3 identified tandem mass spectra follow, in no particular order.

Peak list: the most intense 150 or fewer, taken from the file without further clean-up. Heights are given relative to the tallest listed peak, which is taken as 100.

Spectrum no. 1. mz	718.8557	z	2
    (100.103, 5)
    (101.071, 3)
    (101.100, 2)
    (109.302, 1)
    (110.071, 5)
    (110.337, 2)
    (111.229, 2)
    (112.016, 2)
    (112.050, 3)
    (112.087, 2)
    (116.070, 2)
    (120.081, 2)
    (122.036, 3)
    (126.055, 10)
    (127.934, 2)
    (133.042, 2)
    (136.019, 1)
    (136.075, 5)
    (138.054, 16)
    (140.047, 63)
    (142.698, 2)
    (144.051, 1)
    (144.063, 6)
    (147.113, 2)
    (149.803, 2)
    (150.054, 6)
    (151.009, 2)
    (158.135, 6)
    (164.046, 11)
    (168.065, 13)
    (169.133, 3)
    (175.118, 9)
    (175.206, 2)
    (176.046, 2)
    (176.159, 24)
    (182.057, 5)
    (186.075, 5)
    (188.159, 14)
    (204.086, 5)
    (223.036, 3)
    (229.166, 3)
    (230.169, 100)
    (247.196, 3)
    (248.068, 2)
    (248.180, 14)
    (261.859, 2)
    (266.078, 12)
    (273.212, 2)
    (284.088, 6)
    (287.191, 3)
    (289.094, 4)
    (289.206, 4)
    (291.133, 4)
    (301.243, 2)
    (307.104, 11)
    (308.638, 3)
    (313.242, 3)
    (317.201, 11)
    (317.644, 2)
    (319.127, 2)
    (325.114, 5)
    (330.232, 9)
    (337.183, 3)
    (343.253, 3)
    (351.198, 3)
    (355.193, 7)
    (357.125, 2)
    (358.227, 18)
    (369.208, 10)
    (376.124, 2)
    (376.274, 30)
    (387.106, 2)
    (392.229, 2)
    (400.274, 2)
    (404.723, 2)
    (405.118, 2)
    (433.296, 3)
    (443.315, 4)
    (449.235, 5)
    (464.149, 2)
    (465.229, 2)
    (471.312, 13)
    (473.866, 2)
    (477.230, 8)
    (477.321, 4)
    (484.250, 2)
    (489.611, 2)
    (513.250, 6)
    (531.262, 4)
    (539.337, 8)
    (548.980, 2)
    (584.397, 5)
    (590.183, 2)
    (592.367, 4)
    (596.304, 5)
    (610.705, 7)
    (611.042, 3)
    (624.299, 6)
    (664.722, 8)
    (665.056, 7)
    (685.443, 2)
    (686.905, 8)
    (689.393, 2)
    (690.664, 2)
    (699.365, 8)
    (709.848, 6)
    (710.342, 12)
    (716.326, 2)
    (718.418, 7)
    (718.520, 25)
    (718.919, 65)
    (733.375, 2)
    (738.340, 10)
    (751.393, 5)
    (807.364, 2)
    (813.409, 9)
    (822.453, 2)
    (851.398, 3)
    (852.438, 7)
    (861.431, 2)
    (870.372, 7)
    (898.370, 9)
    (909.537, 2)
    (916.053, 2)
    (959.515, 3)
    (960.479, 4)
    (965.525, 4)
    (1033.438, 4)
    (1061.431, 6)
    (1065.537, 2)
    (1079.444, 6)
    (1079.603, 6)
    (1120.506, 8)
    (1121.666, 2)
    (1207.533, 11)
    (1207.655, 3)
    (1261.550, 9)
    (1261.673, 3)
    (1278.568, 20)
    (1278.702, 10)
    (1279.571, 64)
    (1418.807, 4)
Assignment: [TMT6plex]-SC[Carbamidomethyl]FNC[Carbamidomethyl]YK[TMT6plex]
Probability correct: 0.99
Calculated mass: 1435.6994 Da
Share of listed intensity explained: 26%
Species: Nematostella vectensis
Order not shown by the fragments: none
Ion assignments: 230.169: intact tag | 376.274: y1 | 710.342: p-17^2 | 317.201: b1 | 738.340: b4 | 898.370: b5 | 813.409: y4 | 539.337: y2 | 477.230: b2 | 699.365: y3 | 1120.506: y6 | 870.372: a5 | 624.299: b3 | 1061.431: b6 | 709.848: p-18^2 | 596.304: a3 | 449.235: a2 | 136.075: immonium Y | 1033.438: a6 | 289.206: a1 | 960.479: y5 | 133.042: immonium C(cam) | 120.081: immonium F

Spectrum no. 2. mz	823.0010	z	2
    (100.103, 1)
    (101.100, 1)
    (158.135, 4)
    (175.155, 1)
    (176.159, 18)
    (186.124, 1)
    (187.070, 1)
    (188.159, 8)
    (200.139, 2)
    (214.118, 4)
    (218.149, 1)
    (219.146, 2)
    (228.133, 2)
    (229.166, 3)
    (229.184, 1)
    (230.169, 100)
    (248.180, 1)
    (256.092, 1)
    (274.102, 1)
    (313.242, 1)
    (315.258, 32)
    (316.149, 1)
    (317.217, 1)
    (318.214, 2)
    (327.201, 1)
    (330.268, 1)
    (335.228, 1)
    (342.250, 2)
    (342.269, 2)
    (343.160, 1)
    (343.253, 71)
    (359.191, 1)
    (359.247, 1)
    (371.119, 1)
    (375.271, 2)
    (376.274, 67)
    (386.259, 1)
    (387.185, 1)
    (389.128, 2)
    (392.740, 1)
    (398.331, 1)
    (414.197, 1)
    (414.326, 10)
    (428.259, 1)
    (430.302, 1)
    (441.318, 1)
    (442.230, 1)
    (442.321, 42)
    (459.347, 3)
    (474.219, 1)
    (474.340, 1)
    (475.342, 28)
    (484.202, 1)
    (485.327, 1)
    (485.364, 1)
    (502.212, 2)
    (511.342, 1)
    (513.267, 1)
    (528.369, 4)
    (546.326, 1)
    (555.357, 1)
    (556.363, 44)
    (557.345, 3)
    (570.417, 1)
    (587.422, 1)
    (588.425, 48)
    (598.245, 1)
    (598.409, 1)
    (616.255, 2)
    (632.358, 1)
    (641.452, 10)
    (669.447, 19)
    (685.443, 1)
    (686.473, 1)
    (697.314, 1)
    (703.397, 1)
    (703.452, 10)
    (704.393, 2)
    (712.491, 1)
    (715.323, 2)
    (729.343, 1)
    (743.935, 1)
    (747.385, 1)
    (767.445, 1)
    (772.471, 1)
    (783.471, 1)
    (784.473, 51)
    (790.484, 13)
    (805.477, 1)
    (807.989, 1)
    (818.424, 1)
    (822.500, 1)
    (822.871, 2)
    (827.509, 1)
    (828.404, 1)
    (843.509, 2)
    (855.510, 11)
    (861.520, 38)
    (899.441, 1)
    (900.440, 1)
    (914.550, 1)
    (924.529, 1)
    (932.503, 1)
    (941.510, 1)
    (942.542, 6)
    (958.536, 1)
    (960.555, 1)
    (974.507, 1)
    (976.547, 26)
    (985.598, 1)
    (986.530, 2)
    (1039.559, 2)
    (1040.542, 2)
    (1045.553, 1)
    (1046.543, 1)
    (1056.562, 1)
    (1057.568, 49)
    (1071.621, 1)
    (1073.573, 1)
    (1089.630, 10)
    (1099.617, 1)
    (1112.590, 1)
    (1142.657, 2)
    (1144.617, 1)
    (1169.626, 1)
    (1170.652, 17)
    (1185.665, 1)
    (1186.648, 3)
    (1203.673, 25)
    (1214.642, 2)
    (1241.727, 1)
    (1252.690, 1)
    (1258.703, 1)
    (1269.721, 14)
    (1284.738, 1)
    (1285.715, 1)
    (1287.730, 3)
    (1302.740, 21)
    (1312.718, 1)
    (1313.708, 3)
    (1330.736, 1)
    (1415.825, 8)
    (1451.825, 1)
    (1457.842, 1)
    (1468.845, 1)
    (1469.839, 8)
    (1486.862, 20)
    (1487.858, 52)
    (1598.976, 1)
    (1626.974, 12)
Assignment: [TMT6plex]-LVNIDASDIVK[TMT6plex]
Probability correct: 0.99
Calculated mass: 1643.9864 Da
Share of listed intensity explained: 79%
Species: Nematostella vectensis
Order not shown by the fragments: none
Ion assignments: 230.169: intact tag | 343.253: b1 | 376.274: y1 | 784.473: b5 | 1057.568: b8 | 588.425: y3 | 556.363: b3 | 442.321: b2 | 861.520: y6 | 315.258: a1 | 475.342: y2 | 976.547: y7 | 1203.673: y9 | 1302.740: y10 | 669.447: b4 | 1170.652: b9 | 1269.721: b10 | 790.484: y5 | 855.510: b6 | 1089.630: y8 | 641.452: a4 | 703.452: y4 | 414.326: a2 | 942.542: b7 | 528.369: a3 | 214.118: int(VN) | 1186.648: y9-17 | 1142.657: a9 | 1039.559: b8-18 | 1040.542: b8-17 | 389.128: int(DASD) | 228.133: int(NI) | 200.139: int(NI-28) | 843.509: y6-18 | 767.445: b5-17 | 958.536: y7-18 | 274.102: int(DAS) | 343.160: int(NID) | 914.550: a7 | 1185.665: y9-18 | 327.201: int(VNI) | 387.185: int(IDAS) | 359.247: y1-17 | 1241.727: a10 | 442.230: int(VNID) | 1285.715: y10-17 | 827.509: a6 | 1284.738: y10-18 | 414.197: int(NIDA) | 924.529: b7-18 | 1071.621: y8-18 | 772.471: y5-18 | 685.443: y4-18 | 187.070: int(DA) | 256.092: int(DAS-18) | 186.124: int(VN-28) | 1252.690: b10-17 | 316.149: int(SDI) | 570.417: y3-18

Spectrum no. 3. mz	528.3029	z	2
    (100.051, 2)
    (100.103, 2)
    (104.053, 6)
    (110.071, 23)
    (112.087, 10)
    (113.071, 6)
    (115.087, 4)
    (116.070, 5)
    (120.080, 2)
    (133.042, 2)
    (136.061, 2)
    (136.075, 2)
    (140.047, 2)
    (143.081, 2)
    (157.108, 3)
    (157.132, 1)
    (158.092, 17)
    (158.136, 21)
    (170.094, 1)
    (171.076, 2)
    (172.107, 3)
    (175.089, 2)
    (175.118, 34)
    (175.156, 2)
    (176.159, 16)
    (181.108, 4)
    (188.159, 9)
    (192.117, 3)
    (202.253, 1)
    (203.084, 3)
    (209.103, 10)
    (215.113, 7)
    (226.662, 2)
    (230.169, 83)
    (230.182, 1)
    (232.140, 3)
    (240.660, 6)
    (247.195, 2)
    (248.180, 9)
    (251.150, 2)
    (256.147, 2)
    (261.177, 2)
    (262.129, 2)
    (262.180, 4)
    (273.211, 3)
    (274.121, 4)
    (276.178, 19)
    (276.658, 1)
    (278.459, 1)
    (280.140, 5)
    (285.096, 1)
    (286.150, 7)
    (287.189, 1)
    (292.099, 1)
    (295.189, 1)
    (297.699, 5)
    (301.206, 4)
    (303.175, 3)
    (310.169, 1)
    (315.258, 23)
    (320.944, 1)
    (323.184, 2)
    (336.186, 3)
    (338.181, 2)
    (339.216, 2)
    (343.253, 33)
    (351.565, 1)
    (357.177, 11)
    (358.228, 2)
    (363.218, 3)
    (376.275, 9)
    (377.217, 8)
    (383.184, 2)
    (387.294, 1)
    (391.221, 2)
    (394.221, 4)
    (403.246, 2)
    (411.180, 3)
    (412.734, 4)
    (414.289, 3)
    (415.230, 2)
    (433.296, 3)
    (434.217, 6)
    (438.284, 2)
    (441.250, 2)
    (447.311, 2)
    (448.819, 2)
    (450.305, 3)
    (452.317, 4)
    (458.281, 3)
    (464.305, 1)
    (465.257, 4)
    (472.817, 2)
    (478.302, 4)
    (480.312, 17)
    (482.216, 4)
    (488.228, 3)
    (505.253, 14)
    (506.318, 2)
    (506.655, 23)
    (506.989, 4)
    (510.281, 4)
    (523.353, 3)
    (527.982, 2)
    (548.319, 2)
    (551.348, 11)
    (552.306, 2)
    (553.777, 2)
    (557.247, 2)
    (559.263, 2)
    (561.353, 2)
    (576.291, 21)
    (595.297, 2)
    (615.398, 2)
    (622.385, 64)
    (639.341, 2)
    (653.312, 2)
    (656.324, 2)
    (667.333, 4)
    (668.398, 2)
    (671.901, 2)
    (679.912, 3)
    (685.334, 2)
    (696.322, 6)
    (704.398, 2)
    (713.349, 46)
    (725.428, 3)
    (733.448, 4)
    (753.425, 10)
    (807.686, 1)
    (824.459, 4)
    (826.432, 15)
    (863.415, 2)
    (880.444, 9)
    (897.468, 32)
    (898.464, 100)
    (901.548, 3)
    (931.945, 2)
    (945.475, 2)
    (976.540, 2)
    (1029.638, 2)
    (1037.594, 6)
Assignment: [TMT6plex]-LHAAMAGR
Probability correct: 0.99
Calculated mass: 1054.5909 Da
Share of listed intensity explained: 53%
Species: Nematostella vectensis
Order not shown by the fragments: none
Ion assignments: 230.169: intact tag | 622.385: b4 | 713.349: y7 | 175.118: y1 | 343.253: b1 | 110.071: immonium H | 315.258: a1 | 576.291: y6 | 158.092: y1-17 | 480.312: b2 | 505.253: y5 | 551.348: b3 | 357.177: y7^2 | 112.087: immonium R-17 | 209.103: int(HA) | 753.425: b5 | 377.217: b5^2 | 215.113: y2-17 | 286.150: y3-17 | 104.053: immonium M | 696.322: y7-17 | 434.217: y4 | 280.140: int(HAA) | 452.317: a2 | 115.087: int(AA-28) | 824.459: b6 | 412.734: b6^2 | 274.121: int(AAM) | 181.108: int(HA-28) | 232.140: y2 | 725.428: a5 | 203.084: int(AM) | 303.175: y3 | 523.353: a3 | 157.108: y1-18 | 411.180: int(HAAM) | 488.228: y5-17 | 143.081: int(AA) | 175.089: int(AM-28) | 559.263: y6-17 | 441.250: b7^2

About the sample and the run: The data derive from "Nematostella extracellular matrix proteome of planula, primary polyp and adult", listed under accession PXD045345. The sample is from Nematostella vectensis. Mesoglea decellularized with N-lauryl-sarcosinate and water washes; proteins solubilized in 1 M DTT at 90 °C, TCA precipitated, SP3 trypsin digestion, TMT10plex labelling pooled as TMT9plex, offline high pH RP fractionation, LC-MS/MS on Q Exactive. Digestion protease: trypsin. Spectra were acquired on Q Exactive.